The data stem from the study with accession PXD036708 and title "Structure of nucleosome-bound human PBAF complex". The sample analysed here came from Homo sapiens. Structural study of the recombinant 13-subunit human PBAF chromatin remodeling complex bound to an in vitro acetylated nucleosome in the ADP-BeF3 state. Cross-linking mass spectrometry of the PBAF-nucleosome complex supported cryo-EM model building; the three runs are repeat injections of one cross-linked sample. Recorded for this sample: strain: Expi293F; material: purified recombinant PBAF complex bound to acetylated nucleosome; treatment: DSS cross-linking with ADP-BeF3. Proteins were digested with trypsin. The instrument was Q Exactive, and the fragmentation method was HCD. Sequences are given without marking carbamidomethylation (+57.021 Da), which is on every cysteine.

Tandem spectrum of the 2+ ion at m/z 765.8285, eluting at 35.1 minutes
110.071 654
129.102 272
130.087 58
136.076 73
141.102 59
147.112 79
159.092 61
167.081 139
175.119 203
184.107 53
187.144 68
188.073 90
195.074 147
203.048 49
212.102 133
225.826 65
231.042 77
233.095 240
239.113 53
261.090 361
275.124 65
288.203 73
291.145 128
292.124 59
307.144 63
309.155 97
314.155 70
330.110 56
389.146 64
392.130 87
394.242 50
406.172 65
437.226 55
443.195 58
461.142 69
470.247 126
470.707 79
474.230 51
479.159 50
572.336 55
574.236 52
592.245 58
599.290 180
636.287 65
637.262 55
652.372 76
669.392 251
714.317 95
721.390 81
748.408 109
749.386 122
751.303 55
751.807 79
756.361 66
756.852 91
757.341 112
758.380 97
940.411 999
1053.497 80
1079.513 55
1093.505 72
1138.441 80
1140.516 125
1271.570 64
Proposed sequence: KTYPWQCMECK
Probability: 0.55
Identified fragments:
  129.102 y1-18
  130.087 y1-17
  136.076 Y immonium
  147.112 y1
  159.092 W immonium
  307.144 y2
  1138.441 y8